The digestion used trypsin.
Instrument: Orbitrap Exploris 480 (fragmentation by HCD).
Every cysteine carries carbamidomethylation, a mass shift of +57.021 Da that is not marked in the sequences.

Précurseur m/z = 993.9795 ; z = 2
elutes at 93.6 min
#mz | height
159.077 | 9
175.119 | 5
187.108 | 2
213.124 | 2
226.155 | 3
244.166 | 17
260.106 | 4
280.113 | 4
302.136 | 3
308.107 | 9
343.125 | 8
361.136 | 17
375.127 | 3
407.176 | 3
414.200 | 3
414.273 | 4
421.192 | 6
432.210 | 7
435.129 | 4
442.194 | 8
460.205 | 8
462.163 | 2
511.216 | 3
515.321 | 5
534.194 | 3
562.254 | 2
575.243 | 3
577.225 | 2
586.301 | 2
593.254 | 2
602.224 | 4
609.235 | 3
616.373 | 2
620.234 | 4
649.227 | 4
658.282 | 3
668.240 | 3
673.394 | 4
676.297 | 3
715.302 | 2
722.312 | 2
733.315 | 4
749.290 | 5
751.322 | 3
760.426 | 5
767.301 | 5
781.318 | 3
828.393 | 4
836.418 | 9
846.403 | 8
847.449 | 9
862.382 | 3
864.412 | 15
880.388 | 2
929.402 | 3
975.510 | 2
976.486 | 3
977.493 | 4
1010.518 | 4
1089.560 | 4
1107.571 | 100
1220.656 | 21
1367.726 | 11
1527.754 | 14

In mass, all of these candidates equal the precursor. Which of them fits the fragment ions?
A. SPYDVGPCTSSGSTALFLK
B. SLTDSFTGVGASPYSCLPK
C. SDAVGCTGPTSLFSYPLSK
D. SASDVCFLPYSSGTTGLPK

Answer: D
b and y ions matched in the spectrum: 1 for A, 2 for B, 0 for C and 18 for D.

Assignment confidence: very high
Labelled peaks: 244.166: y2 +PK, 414.273: y4 +GL, 515.321: y5 +T, 616.373: y6 +T, 673.394: y7 +G, 760.426: y8 +S, 847.449: y9 +S, 1010.518: y10 +Y, 1107.571: y11 +P, 1220.656: y12 +L, 1367.726: y13 +F, 1527.754: y14 +C, 159.077: b2 +SA, 361.136: b4 +SD, 460.205: b5 +V, 620.234: b6 +C, 767.301: b7 +F, 880.388: b8 +L, 226.155: y2-H2O, 1089.560: y11-H2O, 343.125: b4-H2O, 442.194: b5-H2O, 602.224: b6-H2O, 749.290: b7-H2O, 862.382: b8-H2O, 432.210: a5, 260.106: int VC, 280.113: int CF-CO, 302.136: int SDV, 308.107: int CF, 407.176: int VCF, 421.192: int CFL, 462.163: int SDVC, 593.254: int PYSSGT